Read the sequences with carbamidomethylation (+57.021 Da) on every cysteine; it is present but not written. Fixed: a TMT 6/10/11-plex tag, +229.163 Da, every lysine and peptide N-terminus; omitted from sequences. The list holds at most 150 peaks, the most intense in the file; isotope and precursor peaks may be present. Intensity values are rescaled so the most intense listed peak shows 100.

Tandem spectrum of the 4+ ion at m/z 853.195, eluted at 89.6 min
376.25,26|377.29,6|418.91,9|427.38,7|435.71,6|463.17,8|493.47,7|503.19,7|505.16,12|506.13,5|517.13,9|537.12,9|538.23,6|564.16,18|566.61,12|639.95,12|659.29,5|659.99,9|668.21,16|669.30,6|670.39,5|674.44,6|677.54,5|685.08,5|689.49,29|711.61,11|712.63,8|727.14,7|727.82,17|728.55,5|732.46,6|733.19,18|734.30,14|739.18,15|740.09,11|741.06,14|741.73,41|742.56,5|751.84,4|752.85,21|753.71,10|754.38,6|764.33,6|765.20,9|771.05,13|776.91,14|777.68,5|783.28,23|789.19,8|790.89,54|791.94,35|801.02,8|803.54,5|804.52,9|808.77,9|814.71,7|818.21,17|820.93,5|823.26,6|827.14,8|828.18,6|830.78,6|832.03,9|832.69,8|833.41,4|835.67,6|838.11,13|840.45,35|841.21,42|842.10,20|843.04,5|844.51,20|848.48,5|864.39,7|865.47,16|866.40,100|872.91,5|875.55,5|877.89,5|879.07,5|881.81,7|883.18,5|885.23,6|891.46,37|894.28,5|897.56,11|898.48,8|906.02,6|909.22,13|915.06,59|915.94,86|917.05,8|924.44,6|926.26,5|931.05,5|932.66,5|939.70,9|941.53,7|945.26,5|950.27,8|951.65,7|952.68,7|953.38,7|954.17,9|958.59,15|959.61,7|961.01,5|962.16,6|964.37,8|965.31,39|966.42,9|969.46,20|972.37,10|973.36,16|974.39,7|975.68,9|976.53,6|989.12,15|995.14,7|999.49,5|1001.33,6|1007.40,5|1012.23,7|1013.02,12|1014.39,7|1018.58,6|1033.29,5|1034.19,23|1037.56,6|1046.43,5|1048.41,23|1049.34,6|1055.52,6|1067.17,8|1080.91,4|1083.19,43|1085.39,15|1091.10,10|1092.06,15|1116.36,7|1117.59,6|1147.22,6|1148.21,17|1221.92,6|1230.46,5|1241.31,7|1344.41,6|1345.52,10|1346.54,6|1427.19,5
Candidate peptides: no peptide assigned

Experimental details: The sample derives from Mus musculus. The study asks how loss of sacsin, the protein mutated in the inherited cerebellar ataxia ARSACS, causes cellular deficits. Sacsin knockout and wild type human SH-SY5Y cells and mouse primary cortical neurons were profiled by proteome, phosphoproteome, kinome and surfaceome analyses. The single run here is a TMT-multiplexed primary neuron proteome search result that combines both genotypes. The peptides come from proteins digested with trypsin. How were the ions fragmented? By CID. Fragments were measured at unit resolution, so match them within 0.5 m/z.